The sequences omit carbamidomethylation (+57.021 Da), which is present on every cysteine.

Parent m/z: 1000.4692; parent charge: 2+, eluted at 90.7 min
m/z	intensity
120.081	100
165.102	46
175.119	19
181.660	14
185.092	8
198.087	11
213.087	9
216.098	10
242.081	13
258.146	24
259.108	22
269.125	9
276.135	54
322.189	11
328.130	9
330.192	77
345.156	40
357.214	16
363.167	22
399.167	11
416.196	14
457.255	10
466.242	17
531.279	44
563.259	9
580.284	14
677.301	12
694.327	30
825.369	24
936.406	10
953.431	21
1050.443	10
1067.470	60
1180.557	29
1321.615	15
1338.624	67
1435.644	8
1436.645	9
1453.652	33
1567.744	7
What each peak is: immonium F = 120.08 | y1 = 175.12 | internal-QS-H2O = 198.09 | internal-QS = 216.10 | b2-NH3 = 259.11 | b2 = 276.14 | y2 = 322.19 | b3-H2O = 345.16 | b3 = 363.17 | b4-H2O = 416.20 | y4 = 466.24 | y5-NH3 = 563.26 | y5 = 580.28 | y6-NH3 = 677.30 | y6 = 694.33 | y7 = 825.37 | y8-NH3 = 936.41 | y8 = 953.43 | y9-NH3 = 1050.44 | y9 = 1067.47 | y10 = 1180.56 | y12 = 1338.62 | y13-H2O = 1435.64 | y13-H2O isotope = 1436.65 | y13 = 1453.65
Candidates, best first:
#1 FQSALDGTLNQMNNGSFR | 99%
Formula: C84H130N26O29S
Calculated monoisotopic mass: 1998.9218 Da
Mass error: +1.0 ppm
Matched intensity: 68%
Bonds covered: 13 of 17
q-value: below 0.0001
From protein: ESX-1 secretion-associated protein EspL (espL, P9WJB9)

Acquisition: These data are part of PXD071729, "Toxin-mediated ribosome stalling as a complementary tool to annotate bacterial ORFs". The sample was obtained from Mycobacterium tuberculosis H37Rv. The proteins were cleaved with trypsin. Analysis was carried out on Orbitrap Eclipse.